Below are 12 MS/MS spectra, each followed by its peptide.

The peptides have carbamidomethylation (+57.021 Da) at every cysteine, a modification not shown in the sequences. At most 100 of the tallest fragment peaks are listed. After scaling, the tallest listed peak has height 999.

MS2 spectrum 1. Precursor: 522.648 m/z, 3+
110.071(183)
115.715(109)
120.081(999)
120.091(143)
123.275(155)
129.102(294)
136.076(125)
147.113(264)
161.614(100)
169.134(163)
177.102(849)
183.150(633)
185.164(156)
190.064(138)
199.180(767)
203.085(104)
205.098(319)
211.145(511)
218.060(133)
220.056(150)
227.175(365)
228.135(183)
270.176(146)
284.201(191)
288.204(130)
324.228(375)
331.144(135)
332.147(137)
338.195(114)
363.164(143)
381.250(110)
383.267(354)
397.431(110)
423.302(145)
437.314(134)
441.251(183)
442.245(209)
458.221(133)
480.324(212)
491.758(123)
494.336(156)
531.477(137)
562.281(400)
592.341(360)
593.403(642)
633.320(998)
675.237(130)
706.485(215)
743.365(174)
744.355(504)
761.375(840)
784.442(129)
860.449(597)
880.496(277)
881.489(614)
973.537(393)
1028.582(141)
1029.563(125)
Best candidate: LLGVPIIVQASQAEK - high, 99%
Labelled peaks:
mz,ion
129.10,y1-H2O
147.11,y1
183.15,internal-PI-CO
199.18,a2
211.15,internal-PI
227.18,b2
228.14,internal-VQ
284.20,b3
324.23,internal-PII
383.27,b4
458.22,y4-NH3
480.32,b5
562.28,y5
592.34,y11^2
593.40,b6
633.32,y6
706.49,b7
743.37,y7-H2O
744.36,y7-NH3
761.38,y7
860.45,y8
973.54,y9

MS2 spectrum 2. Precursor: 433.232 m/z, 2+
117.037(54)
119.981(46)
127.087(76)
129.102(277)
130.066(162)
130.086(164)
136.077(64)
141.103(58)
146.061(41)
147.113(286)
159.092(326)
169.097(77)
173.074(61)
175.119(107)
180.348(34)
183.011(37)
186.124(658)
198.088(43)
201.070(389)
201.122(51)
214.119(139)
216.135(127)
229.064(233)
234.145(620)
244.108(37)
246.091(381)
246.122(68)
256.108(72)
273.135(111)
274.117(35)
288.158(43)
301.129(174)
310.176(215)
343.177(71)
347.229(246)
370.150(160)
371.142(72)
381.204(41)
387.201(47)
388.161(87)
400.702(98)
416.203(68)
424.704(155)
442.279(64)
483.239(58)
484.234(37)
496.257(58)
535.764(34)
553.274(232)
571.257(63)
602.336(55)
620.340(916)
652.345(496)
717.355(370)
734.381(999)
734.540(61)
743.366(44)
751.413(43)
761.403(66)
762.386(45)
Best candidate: NVVGWYK - high, 99%
Labelled peaks:
mz,ion
129.10,y1-H2O
130.09,y1-NH3
136.08,imm(Y)
147.11,y1
159.09,imm(W)
186.12,a2
214.12,b2
310.18,y2
343.18,internal-VGW
496.26,y3
553.27,y4
652.35,y5
734.38,y6-NH3
751.41,y6

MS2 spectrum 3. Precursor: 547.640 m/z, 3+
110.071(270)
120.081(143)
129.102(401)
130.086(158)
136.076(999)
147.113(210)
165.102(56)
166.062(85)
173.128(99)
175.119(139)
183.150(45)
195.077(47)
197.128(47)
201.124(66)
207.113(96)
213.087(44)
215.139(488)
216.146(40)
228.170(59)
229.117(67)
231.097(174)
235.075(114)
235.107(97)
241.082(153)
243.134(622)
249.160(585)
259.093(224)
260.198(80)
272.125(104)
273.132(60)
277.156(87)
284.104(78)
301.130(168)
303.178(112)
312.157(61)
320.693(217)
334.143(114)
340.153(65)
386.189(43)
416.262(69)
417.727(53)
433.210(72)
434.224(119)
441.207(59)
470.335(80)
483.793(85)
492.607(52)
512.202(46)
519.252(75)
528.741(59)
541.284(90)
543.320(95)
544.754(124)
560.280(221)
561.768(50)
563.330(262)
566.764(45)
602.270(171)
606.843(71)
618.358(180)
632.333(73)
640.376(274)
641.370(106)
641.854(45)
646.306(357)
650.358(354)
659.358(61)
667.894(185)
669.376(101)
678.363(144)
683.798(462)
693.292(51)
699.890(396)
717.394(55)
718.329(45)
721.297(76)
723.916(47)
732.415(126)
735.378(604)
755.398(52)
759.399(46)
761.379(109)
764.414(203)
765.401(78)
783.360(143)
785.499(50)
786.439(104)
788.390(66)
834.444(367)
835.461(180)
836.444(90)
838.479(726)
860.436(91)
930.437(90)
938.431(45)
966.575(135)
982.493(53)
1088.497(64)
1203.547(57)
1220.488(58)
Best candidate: LEVSM[Oxidation]VKPTPGLTPR - high, 99%
Labelled peaks:
mz,ion
175.12,y1
215.14,a2
243.13,b2
320.69,y6^2
334.14,internal-VSM[Oxidation]
433.21,internal-VSM[Oxidation]V
483.79,y9^2
541.28,b10-NH3^2
543.32,y5
606.84,y11^2
618.36,y12-CH4SO^2
640.38,y6
650.36,y12^2
667.89,y13-CH4SO^2
699.89,y13^2
732.42,y14-CH4SO^2
764.41,y14^2
838.48,y8
966.58,y9

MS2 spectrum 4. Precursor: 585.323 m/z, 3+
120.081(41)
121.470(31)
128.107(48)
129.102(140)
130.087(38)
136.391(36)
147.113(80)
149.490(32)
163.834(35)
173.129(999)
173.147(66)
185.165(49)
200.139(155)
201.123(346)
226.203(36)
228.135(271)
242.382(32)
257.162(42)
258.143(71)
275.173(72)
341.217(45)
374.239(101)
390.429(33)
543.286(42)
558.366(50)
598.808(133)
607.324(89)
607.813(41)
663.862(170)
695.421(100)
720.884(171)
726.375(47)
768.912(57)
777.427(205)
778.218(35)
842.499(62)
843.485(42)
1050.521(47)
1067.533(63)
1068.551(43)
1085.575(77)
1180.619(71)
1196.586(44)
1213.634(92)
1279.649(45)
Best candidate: TVINIQDQFHAIVQK - high, 99%
Labelled peaks:
mz,ion
120.08,imm(F)
129.10,y1-H2O
130.09,y1-NH3
147.11,y1
173.13,a2
200.14,internal-IN-CO
201.12,b2
228.14,internal-IN
257.16,y2-H2O
258.14,y2-NH3
275.17,y2
341.22,internal-INI
374.24,y3
543.29,y9^2
558.37,y5
598.81,b10^2
607.32,y10^2
663.86,y11^2
695.42,y6
720.88,y12^2
768.91,y13-NH3^2
777.43,y13^2
1068.55,y9-NH3
1085.58,y9
1213.63,y10

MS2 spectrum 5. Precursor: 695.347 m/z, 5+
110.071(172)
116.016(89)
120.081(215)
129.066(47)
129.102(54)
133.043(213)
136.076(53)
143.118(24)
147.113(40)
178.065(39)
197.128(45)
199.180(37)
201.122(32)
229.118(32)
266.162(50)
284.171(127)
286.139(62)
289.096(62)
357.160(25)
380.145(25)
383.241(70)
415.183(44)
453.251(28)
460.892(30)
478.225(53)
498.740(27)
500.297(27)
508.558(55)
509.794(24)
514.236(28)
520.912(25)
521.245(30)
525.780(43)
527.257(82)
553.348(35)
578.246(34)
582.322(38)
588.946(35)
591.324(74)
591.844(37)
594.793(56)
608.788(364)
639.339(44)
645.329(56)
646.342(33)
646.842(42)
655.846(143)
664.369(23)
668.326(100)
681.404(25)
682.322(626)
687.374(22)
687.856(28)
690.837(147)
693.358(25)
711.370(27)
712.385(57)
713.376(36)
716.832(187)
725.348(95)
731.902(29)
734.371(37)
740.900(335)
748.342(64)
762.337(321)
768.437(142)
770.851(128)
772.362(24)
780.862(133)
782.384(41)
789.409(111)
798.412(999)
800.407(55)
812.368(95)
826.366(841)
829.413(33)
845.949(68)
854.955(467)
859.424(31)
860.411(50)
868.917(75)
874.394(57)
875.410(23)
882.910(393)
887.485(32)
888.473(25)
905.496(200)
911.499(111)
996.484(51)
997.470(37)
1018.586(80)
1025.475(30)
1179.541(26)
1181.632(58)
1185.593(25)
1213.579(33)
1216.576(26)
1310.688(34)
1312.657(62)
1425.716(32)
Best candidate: RFPVCQAHGYFCQLIDGLEYLHSQGIVHK - high, 99%
Labelled peaks:
mz,ion
110.07,imm(H)
120.08,imm(F)
129.10,y1-H2O
133.04,imm(C(cam))
136.08,imm(Y)
147.11,y1
197.13,internal-PV
201.12,internal-ID-CO
229.12,internal-ID
266.16,y2-H2O
284.17,y2
286.14,internal-IDG
289.10,internal-CQ
357.16,internal-PVC
383.24,y3
415.18,internal-DGLE
453.25,y8^2
498.74,b8^2
500.30,b4
508.56,b12^3
509.79,y9^2
527.26,b9^2
553.35,y5
582.32,y10-H2O^2
588.95,b14^3
591.32,y10^2
608.79,b10^2
646.84,y11-H2O^2
655.85,y11^2
681.40,y6
682.32,b11^2
712.39,y12^2
740.90,y13^2
762.34,b12^2
768.44,y7
789.41,y14-H2O^2
798.41,y14^2
826.37,b13^2
845.95,y15-H2O^2
854.96,y15^2
859.42,b7
874.39,b14-NH3^2
882.91,b14^2
887.49,y8-H2O
888.47,y8-NH3
905.50,y8
911.50,y16^2
996.48,b8
1018.59,y9
1025.48,b17^2
1181.63,y10
1216.58,b10
1310.69,y11

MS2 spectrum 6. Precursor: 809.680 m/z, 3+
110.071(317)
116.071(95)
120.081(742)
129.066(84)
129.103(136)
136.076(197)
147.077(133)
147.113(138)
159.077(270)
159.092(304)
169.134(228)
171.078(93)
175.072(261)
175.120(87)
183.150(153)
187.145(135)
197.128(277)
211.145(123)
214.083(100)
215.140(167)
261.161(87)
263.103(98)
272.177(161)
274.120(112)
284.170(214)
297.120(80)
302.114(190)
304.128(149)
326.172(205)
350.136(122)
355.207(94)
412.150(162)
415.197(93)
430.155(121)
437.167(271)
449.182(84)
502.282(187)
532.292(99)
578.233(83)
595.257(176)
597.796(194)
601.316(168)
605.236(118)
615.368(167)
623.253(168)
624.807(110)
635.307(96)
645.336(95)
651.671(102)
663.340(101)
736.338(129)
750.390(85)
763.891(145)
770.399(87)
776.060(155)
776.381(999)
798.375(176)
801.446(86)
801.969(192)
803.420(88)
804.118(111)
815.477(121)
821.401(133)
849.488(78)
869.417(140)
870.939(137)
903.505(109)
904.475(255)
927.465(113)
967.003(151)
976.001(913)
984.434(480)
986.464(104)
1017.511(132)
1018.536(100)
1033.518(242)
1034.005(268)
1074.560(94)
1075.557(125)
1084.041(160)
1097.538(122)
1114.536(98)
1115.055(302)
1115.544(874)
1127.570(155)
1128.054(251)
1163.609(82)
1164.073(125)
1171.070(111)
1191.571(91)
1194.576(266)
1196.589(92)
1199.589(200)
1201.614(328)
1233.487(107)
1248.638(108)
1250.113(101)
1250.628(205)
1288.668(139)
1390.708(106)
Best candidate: EGNEMEGEELDPLDAYMEEVK - fairly high, 90%
Labelled peaks:
mz,ion
129.10,y1-H2O
136.08,imm(Y)
147.11,y1
159.08,a2
412.15,b4-H2O
430.16,b4
597.80,y10^2
635.31,y5
776.38,y13^2
798.38,y6
869.42,y7
984.43,y8
1097.54,y9
1194.58,y10
1233.49,b11

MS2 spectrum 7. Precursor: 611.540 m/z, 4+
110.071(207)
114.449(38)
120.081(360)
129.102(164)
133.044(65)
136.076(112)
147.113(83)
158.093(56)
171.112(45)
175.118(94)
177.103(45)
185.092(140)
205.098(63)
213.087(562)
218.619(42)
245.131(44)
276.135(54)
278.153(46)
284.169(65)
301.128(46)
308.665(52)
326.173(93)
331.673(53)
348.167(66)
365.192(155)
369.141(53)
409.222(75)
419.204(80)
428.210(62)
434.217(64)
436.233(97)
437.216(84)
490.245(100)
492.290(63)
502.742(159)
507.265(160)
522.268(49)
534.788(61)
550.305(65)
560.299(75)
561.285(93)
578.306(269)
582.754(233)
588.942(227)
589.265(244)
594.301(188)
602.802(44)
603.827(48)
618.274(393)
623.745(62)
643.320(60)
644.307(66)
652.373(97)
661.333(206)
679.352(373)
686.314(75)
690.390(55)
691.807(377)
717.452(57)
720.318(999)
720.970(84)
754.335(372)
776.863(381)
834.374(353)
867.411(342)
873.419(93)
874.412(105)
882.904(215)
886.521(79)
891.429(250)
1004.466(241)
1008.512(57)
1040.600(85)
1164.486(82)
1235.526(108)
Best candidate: QVHAAATPDLGFACHLCGQSFR - high, 99%
Labelled peaks:
mz,ion
110.07,imm(H)
120.08,imm(F)
133.04,imm(C(cam))
158.09,y1-NH3
171.11,internal-LG
175.12,y1
177.10,internal-GF-CO
185.09,internal-PD-CO
205.10,internal-GF
213.09,internal-PD
218.62,b4^2
245.13,b5-H2O^2
276.14,internal-GFA
326.17,internal-PDL
331.67,b7-NH3^2
348.17,b3-NH3
365.19,b3
409.22,y3
419.20,b4-NH3
434.22,y7^2
436.23,b4
437.22,b9-H2O^2
490.25,b5-NH3
502.74,y8^2
507.27,b5
522.27,b11-H2O^2
550.31,a6
560.30,b6-H2O
561.29,b6-NH3
578.31,b6
582.75,y9^2
588.94,y15^3
594.30,y5
618.27,y10^2
661.33,b7-H2O
679.35,b7
691.81,y11^2
720.32,y12^2
754.34,y6
776.86,y13^2
834.37,y14^2
867.41,y7
873.42,b9-H2O
874.41,b9-NH3
882.90,y15^2
891.43,b9
1004.47,y8
1164.49,y9
1235.53,y10

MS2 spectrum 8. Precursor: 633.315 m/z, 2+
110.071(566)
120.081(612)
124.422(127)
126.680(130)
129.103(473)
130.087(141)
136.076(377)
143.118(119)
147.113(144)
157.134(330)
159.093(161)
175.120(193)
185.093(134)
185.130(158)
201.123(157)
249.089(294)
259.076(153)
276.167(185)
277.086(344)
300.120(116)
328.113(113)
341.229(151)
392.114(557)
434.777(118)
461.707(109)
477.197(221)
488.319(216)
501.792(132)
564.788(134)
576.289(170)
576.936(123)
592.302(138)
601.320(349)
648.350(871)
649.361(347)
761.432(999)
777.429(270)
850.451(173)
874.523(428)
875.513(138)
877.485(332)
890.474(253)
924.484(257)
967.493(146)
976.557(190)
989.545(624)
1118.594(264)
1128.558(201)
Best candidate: M[Oxidation]EDILCVLTR - high, 99%
Labelled peaks:
mz,ion
175.12,y1
249.09,a2
259.08,b2-H2O
276.17,y2
277.09,b2
328.11,b3-CH4SO
392.11,b3
488.32,y4
601.32,precursor-CH4SO^2
648.35,y5
761.43,y6
874.52,y7
989.55,y8
1118.59,y9

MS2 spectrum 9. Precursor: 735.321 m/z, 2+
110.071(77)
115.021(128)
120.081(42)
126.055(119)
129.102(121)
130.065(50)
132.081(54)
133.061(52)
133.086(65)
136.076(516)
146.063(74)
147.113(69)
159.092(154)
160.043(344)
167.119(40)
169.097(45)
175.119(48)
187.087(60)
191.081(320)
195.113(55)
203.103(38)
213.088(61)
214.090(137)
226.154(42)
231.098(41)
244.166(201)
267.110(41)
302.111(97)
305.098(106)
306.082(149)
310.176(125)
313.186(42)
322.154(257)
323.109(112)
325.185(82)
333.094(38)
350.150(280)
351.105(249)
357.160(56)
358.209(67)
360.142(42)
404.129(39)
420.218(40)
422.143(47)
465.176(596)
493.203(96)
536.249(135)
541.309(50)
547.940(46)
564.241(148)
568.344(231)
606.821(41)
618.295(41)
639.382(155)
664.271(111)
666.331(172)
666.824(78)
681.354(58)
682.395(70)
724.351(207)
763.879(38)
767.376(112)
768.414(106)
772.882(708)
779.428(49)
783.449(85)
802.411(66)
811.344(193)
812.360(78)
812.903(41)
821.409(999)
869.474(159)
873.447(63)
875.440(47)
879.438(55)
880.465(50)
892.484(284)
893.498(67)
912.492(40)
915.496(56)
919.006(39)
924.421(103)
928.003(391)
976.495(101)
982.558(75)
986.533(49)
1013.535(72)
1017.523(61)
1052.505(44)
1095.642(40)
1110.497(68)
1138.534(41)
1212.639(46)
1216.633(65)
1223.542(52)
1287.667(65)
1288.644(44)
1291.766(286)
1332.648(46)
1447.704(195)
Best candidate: ETEWLFGMDEGR - fairly high, 90%
Labelled peaks:
mz,ion
120.08,imm(F)
159.09,imm(W)
175.12,y1
203.10,a2
213.09,b2-H2O
231.10,b2
360.14,b3
664.27,y6
811.34,y7
924.42,y8
1110.50,y9

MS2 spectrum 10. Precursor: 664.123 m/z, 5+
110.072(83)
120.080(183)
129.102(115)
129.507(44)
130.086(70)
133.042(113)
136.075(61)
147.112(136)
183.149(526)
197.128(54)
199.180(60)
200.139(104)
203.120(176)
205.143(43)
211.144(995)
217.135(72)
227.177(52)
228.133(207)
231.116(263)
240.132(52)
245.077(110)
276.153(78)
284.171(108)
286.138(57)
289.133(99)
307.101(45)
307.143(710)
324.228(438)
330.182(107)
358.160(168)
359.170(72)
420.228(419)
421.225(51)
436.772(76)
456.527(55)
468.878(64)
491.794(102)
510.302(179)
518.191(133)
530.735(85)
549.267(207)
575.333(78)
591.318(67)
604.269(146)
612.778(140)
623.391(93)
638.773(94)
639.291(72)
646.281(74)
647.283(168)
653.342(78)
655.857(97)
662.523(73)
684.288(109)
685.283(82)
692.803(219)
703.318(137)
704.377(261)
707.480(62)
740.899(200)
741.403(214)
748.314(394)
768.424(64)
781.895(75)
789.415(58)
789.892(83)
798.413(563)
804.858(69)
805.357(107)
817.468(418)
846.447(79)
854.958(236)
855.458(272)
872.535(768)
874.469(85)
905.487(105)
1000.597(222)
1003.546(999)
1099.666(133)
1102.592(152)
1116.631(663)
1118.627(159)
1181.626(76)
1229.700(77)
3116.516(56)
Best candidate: FPVCQAHGYFCQLIDGLEYLHSQGIVHK - fairly high, 90%
Labelled peaks:
mz,ion
110.07,imm(H)
120.08,imm(F)
129.10,y1-H2O
130.09,y1-NH3
133.04,imm(C(cam))
136.08,imm(Y)
147.11,y1
217.14,a2
284.17,y2
286.14,internal-IDG
530.74,b9^2
591.32,y10^2
604.27,b10^2
655.86,y11^2
684.29,b11^2
703.32,b6
740.90,y13^2
741.40,y13^2 M+1
748.31,b12^2
768.42,y7
789.42,y14-H2O^2
789.89,y14-NH3^2
798.41,y14^2
804.86,b13^2
805.36,b13^2 M+1
846.45,y15-NH3^2
854.96,y15^2
855.46,y15^2 M+1
905.49,y8
1181.63,y10

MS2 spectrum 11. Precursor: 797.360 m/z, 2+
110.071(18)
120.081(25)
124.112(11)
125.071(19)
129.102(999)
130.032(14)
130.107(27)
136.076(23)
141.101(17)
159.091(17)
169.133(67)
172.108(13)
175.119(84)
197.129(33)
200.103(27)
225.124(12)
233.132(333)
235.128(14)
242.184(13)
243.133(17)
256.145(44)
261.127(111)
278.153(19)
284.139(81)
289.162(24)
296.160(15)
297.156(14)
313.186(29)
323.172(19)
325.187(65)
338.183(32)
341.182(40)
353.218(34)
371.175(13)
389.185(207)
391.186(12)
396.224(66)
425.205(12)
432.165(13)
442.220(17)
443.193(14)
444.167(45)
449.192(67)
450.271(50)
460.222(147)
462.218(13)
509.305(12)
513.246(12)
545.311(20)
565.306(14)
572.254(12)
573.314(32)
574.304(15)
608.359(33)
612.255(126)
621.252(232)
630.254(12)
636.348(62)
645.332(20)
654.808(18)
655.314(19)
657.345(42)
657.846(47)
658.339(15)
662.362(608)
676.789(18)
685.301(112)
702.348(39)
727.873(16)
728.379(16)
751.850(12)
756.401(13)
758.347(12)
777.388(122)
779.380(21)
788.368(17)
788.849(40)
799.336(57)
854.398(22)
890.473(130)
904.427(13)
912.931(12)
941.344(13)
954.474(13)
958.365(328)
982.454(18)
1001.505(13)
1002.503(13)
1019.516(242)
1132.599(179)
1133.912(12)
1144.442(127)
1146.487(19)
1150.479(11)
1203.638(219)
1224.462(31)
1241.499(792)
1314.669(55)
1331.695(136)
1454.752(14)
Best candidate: [Gln->pyro-Glu]-QLKPWCWYCNR - high, 99%
Labelled peaks:
mz,ion
136.08,imm(Y)
159.09,imm(W)
175.12,y1
197.13,a2
225.12,b2
289.16,y2
353.22,b3
432.17,y3-NH3
444.17,internal-PWC
449.19,y3
450.27,b4
608.36,a5
612.26,y4
621.25,y8^2
636.35,b5
676.79,y9-NH3^2
685.30,y9^2
788.85,precursor-NH3^2
941.34,y6-NH3
958.37,y6
982.45,b7
1144.44,y7
1224.46,y8-NH3
1241.50,y8

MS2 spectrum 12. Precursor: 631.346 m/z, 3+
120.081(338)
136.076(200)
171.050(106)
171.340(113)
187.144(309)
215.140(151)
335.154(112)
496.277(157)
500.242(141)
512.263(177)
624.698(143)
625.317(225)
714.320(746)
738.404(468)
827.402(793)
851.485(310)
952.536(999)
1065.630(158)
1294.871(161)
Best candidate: LPCQTNIITILESYVK - fairly high, 90%
Labelled peaks:
mz,ion
136.08,imm(Y)
187.14,internal-IT-CO
215.14,internal-IT
496.28,y4
625.32,y5
714.32,b6
738.40,y6
827.40,b7
851.49,y7
952.54,y8
1065.63,y9

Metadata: The sample was taken from Homo sapiens. Sample conditions: material: cell lysate affinity pull-down. Enzymatic digestion was performed using trypsin. The instrument was Q Exactive Plus, and the fragmentation method was HCD.